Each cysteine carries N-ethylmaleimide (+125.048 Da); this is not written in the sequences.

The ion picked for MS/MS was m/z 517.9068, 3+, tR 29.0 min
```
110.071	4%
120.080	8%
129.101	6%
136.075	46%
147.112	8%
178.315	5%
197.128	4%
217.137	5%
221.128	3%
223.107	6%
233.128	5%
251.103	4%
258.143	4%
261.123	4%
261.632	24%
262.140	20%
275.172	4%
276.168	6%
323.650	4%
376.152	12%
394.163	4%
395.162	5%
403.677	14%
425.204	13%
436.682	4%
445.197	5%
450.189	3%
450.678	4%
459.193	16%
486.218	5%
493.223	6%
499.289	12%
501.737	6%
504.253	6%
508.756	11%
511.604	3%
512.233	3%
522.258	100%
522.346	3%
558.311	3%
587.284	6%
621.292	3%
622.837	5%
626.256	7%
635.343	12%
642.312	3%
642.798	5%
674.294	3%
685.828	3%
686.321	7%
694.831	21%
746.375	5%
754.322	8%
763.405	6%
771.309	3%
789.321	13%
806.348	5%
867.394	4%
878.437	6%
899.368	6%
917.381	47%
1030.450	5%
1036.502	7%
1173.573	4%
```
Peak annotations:
mz,ion
147.112,y1
262.140,y2
425.204,y3
522.258,y4
261.632,y4^2
635.343,y5
763.405,y6
878.437,y7
1036.502,y9
1173.573,y10
587.284,y10^2
694.831,y12^2
251.103,b2
674.294,b6
789.321,b7
395.162,b7^2
917.381,b8
459.193,b8^2
1030.450,b9
129.101,y1-H2O
504.253,y4-H2O
746.375,y6-NH3
642.312,y11-H2O^2
642.798,y11-NH3^2
685.828,y12-H2O^2
686.321,y12-NH3^2
771.309,b7-H2O
899.368,b8-H2O
450.189,b8-H2O^2
450.678,b8-NH3^2
223.107,a2
512.233,prec-NH3^3
233.128,internal PY-CO
261.123,internal PY
376.152,internal PYD
110.071,immonium H
136.075,immonium Y
Assignment: YSQHSADQLPYDK - almost certain
Molecular formula: C68H98N18O24
Theoretical neutral mass: 1550.7001 Da
Observed mass: 1550.699 Da

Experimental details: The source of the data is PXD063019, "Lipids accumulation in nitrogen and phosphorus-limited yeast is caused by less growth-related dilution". Species in the dataset: Yarrowia lipolytica and Rhodotorula toruloides. The protease used was trypsin. Fragmentation technique: HCD.